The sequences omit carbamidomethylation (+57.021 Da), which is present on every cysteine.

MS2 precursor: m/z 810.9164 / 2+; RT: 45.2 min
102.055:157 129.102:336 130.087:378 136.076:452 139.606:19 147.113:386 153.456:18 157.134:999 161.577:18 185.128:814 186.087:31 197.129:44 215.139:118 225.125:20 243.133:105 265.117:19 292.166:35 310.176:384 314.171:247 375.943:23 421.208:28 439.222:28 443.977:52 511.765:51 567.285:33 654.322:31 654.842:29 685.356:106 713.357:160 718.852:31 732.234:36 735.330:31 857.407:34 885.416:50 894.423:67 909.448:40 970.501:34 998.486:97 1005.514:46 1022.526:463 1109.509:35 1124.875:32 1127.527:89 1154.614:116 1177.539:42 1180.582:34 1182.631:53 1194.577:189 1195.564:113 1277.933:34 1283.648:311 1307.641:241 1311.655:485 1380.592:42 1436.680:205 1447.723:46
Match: ALELGDLRENAEYK
Certainty: near certain, 99%
Mods: none | Calculated monoisotopic mass: 1619.8155 Da | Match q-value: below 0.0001 | Protein: Transcription elongation factor GreA (greA, A0A0B7GV08) | Precursor neutral mass: 1619.818 Da | Residues the ladder does not order: A1-L2, G5-D6, R8-A11
Fragment assignments: 102.055: E immonium; 129.102: y1-H2O; 130.087: y1-NH3; 136.076: Y immonium; 147.113: y1; 157.134: a2; 185.128: b2; 186.087: int(NA); 215.139: int(LE-CO); 225.125: int(LE-H2O); 243.133: int(LE); 292.166: y2-H2O; 310.176: y2; 314.171: b3; 421.208: y3-H2O; 439.222: y3; 511.765: y8^2; 654.322: y11^2; 718.852: y12^2; 735.330: y6-H2O; 909.448: y7; 1005.514: y8-NH3; 1022.526: y8; 1154.614: a11; 1177.539: y10-NH3; 1182.631: b11; 1194.577: y10; 1307.641: y11; 1311.655: b12; 1436.680: y12

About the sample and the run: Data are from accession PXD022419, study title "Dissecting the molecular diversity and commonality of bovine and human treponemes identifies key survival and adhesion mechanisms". Experimental condition: material: cell pellet. Peptides were produced with trypsin as the protease. These spectra were measured on Q Exactive.